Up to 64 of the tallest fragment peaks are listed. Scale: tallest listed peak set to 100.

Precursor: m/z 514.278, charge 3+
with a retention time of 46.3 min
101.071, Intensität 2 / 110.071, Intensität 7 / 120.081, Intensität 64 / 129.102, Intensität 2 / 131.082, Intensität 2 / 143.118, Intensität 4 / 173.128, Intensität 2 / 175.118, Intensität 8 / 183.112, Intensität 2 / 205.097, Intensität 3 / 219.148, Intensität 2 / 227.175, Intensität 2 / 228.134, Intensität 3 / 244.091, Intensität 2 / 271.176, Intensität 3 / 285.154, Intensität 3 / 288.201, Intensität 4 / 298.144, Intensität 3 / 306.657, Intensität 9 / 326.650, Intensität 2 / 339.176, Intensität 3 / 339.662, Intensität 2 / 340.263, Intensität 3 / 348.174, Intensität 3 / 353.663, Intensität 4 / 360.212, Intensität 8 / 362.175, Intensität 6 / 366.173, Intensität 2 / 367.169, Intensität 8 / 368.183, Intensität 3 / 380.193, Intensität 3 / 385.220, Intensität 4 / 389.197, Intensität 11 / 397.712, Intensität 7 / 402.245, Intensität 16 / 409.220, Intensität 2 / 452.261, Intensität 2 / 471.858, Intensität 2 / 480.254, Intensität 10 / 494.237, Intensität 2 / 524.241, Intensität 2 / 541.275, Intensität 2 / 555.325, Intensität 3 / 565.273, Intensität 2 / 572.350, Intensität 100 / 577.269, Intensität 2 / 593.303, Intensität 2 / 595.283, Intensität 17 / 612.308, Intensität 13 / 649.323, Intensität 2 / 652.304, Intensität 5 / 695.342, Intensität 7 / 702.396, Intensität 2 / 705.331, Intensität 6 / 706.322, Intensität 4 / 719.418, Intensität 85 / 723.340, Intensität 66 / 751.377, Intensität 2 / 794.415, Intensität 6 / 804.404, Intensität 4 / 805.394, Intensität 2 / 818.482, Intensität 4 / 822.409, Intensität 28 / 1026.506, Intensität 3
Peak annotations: 175.12 = y1 +R | 288.20 = y2 +L | 402.25 = y3 +N | 572.35 = y5 +GL | 719.42 = y6 +F | 360.21 = y6²⁺ | 818.48 = y7 +V | 367.17 = b4 | 480.25 = b5 +L | 595.28 = b6 +D | 298.14 = b6²⁺ | 723.34 = b7 +Q | 362.18 = b7²⁺ | 822.41 = b8 +V | 1026.51 = b10 +FG | 271.18 = y2-NH3 | 385.22 = y3-NH3 | 555.33 = y5-NH3 | 702.40 = y6-NH3 | 577.27 = b6-H2O | 705.33 = b7-H2O | 706.32 = b7-NH3 | 353.66 = b7-NH3²⁺ | 804.40 = b8-H2O | 131.08 = a2 | 339.18 = a4 | 452.26 = a5 | 695.34 = a7 | 794.42 = a8 | 205.10 = int. FG | 228.13 = int. QV | 244.09 = int. DQ | 285.15 = int. GLN | 366.17 = int. HLD | 409.22 = int. SAHL | 494.24 = int. HLDQ | 101.07 = immonium Q | 110.07 = immonium H | 120.08 = immonium F
Shortlist:
1) ASAHLDQVFGLNLR - 99%
Formula: C68H109N21O20
Calculated monoisotopic mass: 1539.8158 Da
Backbone bonds with an ion: 10 of 13
Measured neutral mass: 1539.812 Da

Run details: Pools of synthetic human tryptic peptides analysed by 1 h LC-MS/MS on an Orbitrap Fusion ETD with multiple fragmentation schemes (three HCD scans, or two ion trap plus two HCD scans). Sample details: run type: standard. The fragments were produced by HCD. Sample: chemically synthesised peptides.